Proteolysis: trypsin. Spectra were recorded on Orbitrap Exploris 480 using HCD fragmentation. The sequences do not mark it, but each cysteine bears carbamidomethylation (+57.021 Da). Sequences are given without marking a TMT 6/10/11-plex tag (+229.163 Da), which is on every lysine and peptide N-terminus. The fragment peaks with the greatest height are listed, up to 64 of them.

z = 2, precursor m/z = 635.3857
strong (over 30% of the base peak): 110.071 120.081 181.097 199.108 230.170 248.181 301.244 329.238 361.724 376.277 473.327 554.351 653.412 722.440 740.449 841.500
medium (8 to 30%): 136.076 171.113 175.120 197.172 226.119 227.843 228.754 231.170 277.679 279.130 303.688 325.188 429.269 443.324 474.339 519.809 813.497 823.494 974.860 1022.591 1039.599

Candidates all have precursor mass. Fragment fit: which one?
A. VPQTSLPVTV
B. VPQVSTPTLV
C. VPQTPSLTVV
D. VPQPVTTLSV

B = VPQVSTPTLV.

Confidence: near certain, 99%
Identified fragments: 171.11 = internal TP-CO, 181.10 = internal TP-H2O, 199.11 = internal TP, 226.12 = internal PQ, 230.17 = intact tag, 231.17 = y2, 301.24 = a1, 325.19 = internal PQV, 329.24 = b1, 429.27 = y4, 554.35 = b3, 653.41 = b4, 722.44 = b5-H2O, 740.45 = b5, 813.50 = a6, 823.49 = b6-H2O, 841.50 = b6, 1039.60 = b8